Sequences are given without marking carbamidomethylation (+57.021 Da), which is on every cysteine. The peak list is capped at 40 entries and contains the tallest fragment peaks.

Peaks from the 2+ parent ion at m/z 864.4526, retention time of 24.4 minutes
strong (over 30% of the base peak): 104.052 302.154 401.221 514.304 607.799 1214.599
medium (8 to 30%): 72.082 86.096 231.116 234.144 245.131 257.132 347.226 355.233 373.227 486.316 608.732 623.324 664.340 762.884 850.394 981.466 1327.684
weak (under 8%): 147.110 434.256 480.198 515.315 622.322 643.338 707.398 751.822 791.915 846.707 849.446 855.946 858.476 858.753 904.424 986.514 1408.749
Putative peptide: GLMVIPMHNLGMSISK - 99%
PTMs: none; Monoisotopic mass: 1726.8932 Da; Mass error: -1.5 ppm; Share of listed intensity explained: 80%; Cleavages seen: 10 of 15; Measured neutral mass: 1726.891 Da; Order taken from the database: G1-M3, P6-M7, N9-L10, G11-M12
Assigned peaks:
- 147.110: y1 +K
- 234.144: y2 +S
- 347.226: y3 +I
- 434.256: y4 +S
- 622.322: y6 +GM
- 849.446: y8 +NL
- 986.514: y9 +H
- 1214.599: y11 +PM
- 607.799: y11^2
- 1327.684: y12 +I
- 664.340: y12^2
- 302.154: b3 +GLM
- 401.221: b4 +V
- 514.304: b5 +I
- 1408.749: y13-H2O
- 373.227: a4
- 855.946: precursor-NH3^2
- 231.116: int MV
- 245.131: int LM
- 480.198: int PMHN
- 72.082: imm. V
- 86.096: imm. L/I
- 104.052: imm. M

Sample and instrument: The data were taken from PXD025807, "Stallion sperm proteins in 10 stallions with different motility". The origin of the sample is Equus caballus. The sample: material: spermatozoa; method: reversed-phase UHPLC, positive ESI, Q-TOF, auto MS/MS, label-free. Proteins were subjected to digestion with trypsin. Which fragmentation method? CID.